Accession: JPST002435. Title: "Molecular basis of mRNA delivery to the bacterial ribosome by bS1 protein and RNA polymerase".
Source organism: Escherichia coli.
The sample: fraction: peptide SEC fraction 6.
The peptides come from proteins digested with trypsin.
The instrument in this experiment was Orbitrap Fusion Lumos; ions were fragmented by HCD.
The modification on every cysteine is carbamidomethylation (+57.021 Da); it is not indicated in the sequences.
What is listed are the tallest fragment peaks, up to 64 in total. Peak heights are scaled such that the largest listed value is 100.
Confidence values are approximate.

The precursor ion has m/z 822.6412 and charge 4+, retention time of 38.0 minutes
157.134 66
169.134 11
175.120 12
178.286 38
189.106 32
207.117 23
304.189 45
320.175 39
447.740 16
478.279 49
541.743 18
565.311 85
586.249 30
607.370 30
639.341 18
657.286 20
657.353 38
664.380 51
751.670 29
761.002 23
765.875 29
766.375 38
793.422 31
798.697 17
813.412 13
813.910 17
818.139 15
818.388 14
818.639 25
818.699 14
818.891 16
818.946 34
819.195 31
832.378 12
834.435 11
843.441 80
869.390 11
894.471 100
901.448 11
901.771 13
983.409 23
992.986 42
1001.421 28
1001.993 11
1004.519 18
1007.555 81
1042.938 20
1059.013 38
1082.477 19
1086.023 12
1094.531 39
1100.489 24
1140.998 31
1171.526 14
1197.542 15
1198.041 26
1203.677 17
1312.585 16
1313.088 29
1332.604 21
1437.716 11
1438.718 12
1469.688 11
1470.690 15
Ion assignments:
175.120 y1 +R
478.279 y4 +GFV
565.311 y5 +S
664.380 y6 +V
793.422 y7 +E
894.471 y8 +T
447.740 y8^2
1007.555 y9 +I
1203.677 y11 +PV
843.441 y15^2
1001.993 y17^2 +W(ox)D
1059.013 y18^2 +N
1094.531 y19^2 +A
586.249 b6
657.286 b7 +A
1001.421 b11
1100.489 b12 +V
1171.526 b13 +A
1042.938 b20^2
1140.998 b22^2 +PV
1197.542 b23^2 +I
1312.585 b25^2 +TE
834.435 y15-H2O^2
992.986 y17-H2O^2
1086.023 y19-NH3^2
983.409 b11-H2O
1082.477 b12-H2O
818.139 prec-H2O^4
818.388 prec-NH3^4
818.639 prec-NH3^4 M+1
818.891 prec-NH3^4 M+2
1198.041 b23^2 M+1
1313.088 b25^2 M+1
First choice: GDGEQVAGGETVANW(ox)DPHTM(ox)PVITEVSGFVR
Assignment confidence: 70%
Not ruled out: anything else (30%)
Observed mass: 3286.536 Da